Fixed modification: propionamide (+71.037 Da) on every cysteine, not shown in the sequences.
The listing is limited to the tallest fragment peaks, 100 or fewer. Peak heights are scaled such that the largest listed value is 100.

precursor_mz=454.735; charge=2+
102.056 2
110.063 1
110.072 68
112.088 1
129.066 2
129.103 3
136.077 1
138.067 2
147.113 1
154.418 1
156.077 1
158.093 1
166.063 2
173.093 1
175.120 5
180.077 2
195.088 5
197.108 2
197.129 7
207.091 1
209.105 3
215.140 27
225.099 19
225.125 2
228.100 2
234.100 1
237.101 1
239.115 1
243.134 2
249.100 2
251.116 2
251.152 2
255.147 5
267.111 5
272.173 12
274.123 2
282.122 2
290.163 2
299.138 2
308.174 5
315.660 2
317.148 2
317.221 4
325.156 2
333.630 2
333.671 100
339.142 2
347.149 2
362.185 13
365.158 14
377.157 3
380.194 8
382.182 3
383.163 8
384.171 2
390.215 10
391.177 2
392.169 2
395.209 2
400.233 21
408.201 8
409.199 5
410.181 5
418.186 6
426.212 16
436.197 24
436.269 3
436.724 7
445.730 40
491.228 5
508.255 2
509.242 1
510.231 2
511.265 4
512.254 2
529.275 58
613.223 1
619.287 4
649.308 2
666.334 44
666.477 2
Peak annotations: 175.120 y(1), 272.173 y(2), 400.233 y(3), 529.275 y(4), 666.334 y(5), 333.671 y(5)++, 390.215 y(6)++, 243.134 b(2), 380.194 b(3), 509.242 b(4), 158.093 y(1)-NH3, 255.147 y(2)-NH3, 511.265 y(4)-H2O, 649.308 y(5)-NH3, 325.156 y(5)-NH3++, 225.125 b(2)-H2O, 362.185 b(3)-H2O, 491.228 b(4)-H2O, 619.287 b(5)-H2O, 102.056 a(1), 215.140 a(2), 445.730 p-H2O++, 239.115 HE-CO internal, 249.100 HE-H2O internal, 251.152 IH internal, 267.111 HE internal, 508.255 IHEQ internal, 110.072 imm(H), 112.088 imm(R-NH3)
Top hit: EIHEQPR
Conf.: 99%
Mods: none; Elemental formula: C38H61N13O13; Calculated mass: 907.4512 Da; Intensity explained: 69%; Neutral mass: 907.455 Da; Residues whose order the peaks leave open: none

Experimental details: Organism(s): Desulfofundulus sp. TPOSR. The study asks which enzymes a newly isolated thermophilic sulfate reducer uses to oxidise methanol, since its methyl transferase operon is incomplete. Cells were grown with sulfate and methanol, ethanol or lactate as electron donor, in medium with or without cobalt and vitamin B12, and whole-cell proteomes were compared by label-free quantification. The protein sample was treated with trypsin for digestion. Data were collected with HCD fragmentation on Orbitrap Exploris 480.